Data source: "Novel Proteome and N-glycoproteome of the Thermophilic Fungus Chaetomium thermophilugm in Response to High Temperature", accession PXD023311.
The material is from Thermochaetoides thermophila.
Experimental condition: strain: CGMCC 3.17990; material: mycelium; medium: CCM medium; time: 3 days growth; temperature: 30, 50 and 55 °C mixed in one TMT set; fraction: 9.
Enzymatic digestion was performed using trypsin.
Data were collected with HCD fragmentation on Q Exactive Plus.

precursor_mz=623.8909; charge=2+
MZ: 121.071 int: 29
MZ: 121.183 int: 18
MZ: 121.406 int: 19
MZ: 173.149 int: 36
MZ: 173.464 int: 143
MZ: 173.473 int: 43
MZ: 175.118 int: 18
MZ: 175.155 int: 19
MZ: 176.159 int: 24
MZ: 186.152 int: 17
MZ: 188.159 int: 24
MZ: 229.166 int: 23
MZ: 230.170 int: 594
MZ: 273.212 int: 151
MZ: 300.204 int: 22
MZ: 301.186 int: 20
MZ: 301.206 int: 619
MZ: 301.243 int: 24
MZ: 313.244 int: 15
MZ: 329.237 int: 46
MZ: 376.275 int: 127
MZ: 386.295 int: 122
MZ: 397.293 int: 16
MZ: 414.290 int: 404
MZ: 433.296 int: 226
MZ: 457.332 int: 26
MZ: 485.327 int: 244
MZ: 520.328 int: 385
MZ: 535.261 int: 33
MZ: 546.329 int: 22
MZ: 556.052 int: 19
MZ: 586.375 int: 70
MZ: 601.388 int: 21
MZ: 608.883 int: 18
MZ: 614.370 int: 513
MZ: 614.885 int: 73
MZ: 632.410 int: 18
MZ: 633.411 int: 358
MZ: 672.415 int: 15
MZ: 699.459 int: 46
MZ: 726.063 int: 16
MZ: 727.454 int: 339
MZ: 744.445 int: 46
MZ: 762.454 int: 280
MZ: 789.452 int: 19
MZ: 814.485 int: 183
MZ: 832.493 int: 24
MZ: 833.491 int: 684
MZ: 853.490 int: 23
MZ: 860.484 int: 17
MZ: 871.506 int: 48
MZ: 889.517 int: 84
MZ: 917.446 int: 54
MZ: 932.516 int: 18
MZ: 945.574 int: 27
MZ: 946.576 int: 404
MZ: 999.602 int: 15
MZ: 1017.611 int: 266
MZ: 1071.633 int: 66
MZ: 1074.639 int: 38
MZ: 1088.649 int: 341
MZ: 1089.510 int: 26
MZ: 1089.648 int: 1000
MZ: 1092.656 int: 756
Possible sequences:
1. (+229.16)-AIAELSGK(+229.16) | 99%
Calculated monoisotopic mass: 1245.7698 Da | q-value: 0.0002 | Protein: RRM domain-containing protein (CTHT_0034440, G0S6C7) | Location: 109-116 | Species: Chaetomium thermophilum | Precursor neutral mass: 1245.767 Da
Assignments: y1 at 376.275 | y2 at 433.296 | y3 at 520.328 | y4 at 633.411 | y5 at 762.454 | y6 at 833.491 | y7 at 946.576 | b1 at 301.206 | b2 at 414.290 | b3 at 485.327 | b4 at 614.370 | b5 at 727.454 | b6 at 814.485 | b7 at 871.506 | y5-H2O at 744.445 | b7-H2O at 853.490 | a1 at 273.212 | a2 at 386.295 | a3 at 457.332 | a4 at 586.375 | a5 at 699.459 | p-H2O++ at 614.885 | intact tag at 230.170